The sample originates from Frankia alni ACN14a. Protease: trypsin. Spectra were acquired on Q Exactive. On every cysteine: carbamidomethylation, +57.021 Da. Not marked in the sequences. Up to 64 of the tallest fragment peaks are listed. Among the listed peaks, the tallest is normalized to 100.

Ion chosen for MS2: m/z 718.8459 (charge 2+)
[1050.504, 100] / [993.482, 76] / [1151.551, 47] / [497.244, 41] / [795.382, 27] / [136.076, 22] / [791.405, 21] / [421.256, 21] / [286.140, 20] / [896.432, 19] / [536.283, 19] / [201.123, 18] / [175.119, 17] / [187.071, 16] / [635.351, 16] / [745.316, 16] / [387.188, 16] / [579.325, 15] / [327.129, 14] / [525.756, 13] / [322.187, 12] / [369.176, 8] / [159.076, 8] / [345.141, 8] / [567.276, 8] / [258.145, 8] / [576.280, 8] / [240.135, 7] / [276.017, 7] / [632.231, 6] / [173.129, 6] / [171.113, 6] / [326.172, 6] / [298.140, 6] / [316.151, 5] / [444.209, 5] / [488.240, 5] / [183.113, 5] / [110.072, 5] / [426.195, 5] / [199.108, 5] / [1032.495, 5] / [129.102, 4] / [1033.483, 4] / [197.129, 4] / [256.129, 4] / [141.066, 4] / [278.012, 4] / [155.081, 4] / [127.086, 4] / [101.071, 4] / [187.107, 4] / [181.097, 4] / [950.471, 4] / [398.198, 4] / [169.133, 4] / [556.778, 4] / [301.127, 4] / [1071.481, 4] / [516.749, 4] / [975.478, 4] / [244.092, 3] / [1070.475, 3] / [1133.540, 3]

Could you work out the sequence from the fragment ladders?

The uncharged mass of the precursor at m/z 718.8459 (2+) is 1435.677 Da.

y ions read from the C-terminal end; the starting point is water plus a proton (19.018):
y1 175.119: +156.101 = R
y2 322.187: +147.068 = F
y3 421.256: +99.069 = V
y4 536.283: +115.027 = D
y5 635.351: +99.068 = V
y6 795.382: +160.031 = C(+57.02)
y7 896.432: +101.050 = T
y8 993.482: +97.050 = P
y9 1050.504: +57.022 = G
y10 1151.551: +101.047 = T
Last y ion to whole peptide (MH+): 285.13 = a mass that would fit E + R, or V + W

Reading from the N-terminal end, the b series starts at a proton (1.007):
b? 187.071: +186.064 = a mass that would fit W, or A + D, or E + G
b? 286.140: +99.069 = V
b? 387.188: +101.048 = T
b? 444.209: +57.021 = G

These singly charged ions give only part of the sequence: {186.064}VTGPTCVDVFR.

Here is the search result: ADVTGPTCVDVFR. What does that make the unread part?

Gap 186.064 -> AD (186.064)
Total: 1435.677 Da calculated, 1435.677 Da from the precursor.

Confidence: firm
Explained peaks: y1 (175.119); y2 (322.187); y3 (421.256); y4 (536.283); y5 (635.351); y6 (795.382); y6++ (398.198); y7 (896.432); y8 (993.482); y8++ (497.244); y9 (1050.504); y9++ (525.756); y10 (1151.551); y10++ (576.280); b2 (187.071); b3 (286.140); b4 (387.188); b5 (444.209); y8-H2O (975.478); y8-H2O++ (488.240); y9-H2O (1032.495); y9-NH3 (1033.483); y9-H2O++ (516.749); y10-H2O (1133.540); y10-H2O++ (567.276); b4-H2O (369.176); b5-H2O (426.195); a2 (159.076); a3 (258.145); internal GP-CO (127.086); internal GP (155.081); internal PT-CO (171.113); internal VT-CO (173.129); internal PT-H2O (181.097); internal VT-H2O (183.113); internal PT (199.108); internal VT (201.123); internal TGP (256.129); internal DVT-H2O (298.140); internal DVT (316.151)